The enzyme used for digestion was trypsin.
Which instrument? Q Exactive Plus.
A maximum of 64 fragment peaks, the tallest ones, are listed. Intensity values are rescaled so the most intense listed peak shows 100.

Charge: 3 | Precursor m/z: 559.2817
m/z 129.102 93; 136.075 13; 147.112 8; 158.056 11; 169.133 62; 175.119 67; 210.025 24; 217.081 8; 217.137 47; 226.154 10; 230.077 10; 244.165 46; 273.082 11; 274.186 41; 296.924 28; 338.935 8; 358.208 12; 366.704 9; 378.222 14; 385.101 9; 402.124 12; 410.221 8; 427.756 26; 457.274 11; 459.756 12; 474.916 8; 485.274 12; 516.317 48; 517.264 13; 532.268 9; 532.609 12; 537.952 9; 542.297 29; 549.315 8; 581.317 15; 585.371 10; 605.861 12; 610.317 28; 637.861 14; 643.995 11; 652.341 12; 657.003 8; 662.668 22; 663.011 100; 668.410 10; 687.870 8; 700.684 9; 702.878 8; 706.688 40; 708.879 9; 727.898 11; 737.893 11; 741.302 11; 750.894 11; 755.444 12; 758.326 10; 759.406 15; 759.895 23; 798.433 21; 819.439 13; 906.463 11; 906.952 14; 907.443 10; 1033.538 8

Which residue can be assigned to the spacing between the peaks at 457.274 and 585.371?
The difference is 128.097, which corresponds to lysine (K), residue mass 128.095.

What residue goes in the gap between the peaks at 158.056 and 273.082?
A residue mass of 115.027, that of aspartate (D), matches the observed gap of 115.026.

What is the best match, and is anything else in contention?
(+43.01)-NDELKDVSM(+15.99)KVNPK
Assignment confidence: fairly high, 85%
Close rivals: something unlisted - very low, 15%

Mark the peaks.
y1-18 = 129.102; y1 = 147.112; b1 = 158.056; y2-18 = 226.154; y2 = 244.165; b2 = 273.082; y3 = 358.208; y6(2+) = 366.704; y7-64(2+) = 378.222; b3-17 = 385.101; b3 = 402.124; y7(2+) = 410.221; y8-64(2+) = 427.756; y4 = 457.274; y8(2+) = 459.756; y9-64(2+) = 485.274; y9(2+) = 517.264; precursor-64(3+) = 537.952; y10-64(2+) = 549.315; y10(2+) = 581.317; y5 = 585.371; y11-64(2+) = 605.861; y11(2+) = 637.861; y6-64 = 668.410; y13-64(2+) = 727.898; b6-17 = 741.302; y13-18(2+) = 750.894; y7-64 = 755.444; b6 = 758.326; y13(2+) = 759.895; y7 = 819.439; y9 = 1033.538

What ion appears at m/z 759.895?
m/z 759.895 represents y13(2+), namely the last 13 residues (DELKDVSMKVNPK), charge 2+.